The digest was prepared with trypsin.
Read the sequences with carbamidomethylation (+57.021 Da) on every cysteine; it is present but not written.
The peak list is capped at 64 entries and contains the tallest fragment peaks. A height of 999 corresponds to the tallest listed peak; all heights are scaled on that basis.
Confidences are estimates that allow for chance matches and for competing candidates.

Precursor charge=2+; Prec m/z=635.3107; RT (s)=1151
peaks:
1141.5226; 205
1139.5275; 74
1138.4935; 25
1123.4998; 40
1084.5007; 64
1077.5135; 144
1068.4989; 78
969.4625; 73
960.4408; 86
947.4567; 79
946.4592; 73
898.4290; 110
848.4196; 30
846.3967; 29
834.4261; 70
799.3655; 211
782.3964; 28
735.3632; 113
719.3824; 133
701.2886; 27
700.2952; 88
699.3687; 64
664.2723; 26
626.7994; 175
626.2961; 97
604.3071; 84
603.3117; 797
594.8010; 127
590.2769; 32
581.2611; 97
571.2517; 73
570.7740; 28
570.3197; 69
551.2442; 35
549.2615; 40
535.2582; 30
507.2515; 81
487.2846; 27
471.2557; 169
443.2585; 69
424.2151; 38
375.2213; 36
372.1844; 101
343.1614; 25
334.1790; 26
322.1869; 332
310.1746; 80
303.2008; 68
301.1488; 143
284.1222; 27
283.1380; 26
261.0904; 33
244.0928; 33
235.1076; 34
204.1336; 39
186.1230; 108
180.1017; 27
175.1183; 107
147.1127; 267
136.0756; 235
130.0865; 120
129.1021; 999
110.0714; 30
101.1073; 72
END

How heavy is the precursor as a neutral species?
Evaluating 2 × (m/z − 1.00728) gives 1268.607 Da.

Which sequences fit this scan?
1. KGDAVVEM(ox)NYK (prob. 0.99)

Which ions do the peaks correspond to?
ion	m/z
y1-H2O	129.1021
parent-CH4SO²⁺	603.3117
y1	147.1127
immonium Y	136.0756
y6	799.3655
y10	1141.5226
parent-NH3²⁺	626.7994
b5	471.2557
y10-CH4SO	1077.5135
b3	301.1488
y1-NH3	130.0865
y6-CH4SO	735.3632
y7	898.4290
b2	186.1230
b4	372.1844
parent-H2O²⁺	626.2961
y5	700.2952
b9	960.4408
y4-CH4SO	507.2515
y2	310.1746
y8	969.4625
y4	571.2517
a1	101.1073
y7-CH4SO	834.4261
b6	570.3197
a5	443.2585
y9	1084.5007
b7	699.3687
b10	1123.4998
y3	424.2151
internal GDA	244.0928
b8	846.3967
b8-CH4SO	782.3964
b3-NH3	284.1222
b3-H2O	283.1380
internal GDAV	343.1614

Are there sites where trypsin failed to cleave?
Number missed: 1, directly after K1.

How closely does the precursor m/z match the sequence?
The expected m/z is 635.3108, making the error -0.2 ppm.